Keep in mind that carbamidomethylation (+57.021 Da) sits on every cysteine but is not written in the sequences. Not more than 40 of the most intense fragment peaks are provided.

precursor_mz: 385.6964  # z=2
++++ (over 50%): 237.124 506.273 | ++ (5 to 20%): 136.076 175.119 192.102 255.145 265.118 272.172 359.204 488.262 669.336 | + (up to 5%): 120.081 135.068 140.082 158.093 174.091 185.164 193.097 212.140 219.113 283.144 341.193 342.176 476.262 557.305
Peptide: TYFSPR - 99%
Modified residues: none; Molecular formula: C36H51N9O10; Calculated mass: 769.3759 Da; Precursor mass error: +3.1 ppm; Share of listed intensity explained: 90%; Bonds covered: 5 of 5; Source protein: Ly6/PLAUR domain-containing protein 3 (LYPD3, O95274); Location: 229-234; Taxon: Homo sapiens; Observed mass: 769.378 Da; Stretches of unproven order: none
Peak annotations:
ion	m/z
y4	506.273
a2	237.124
y3	359.204
immonium Y	136.076
y2-NH3	255.145
y5	669.336
y4-H2O	488.262
y1	175.119
b2	265.118
y2	272.172
immonium F	120.081
y3-NH3	342.176
y1-NH3	158.093
y3-H2O	341.193

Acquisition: The biological material was derived from Homo sapiens. Digestion was done with trypsin. These are HCD spectra.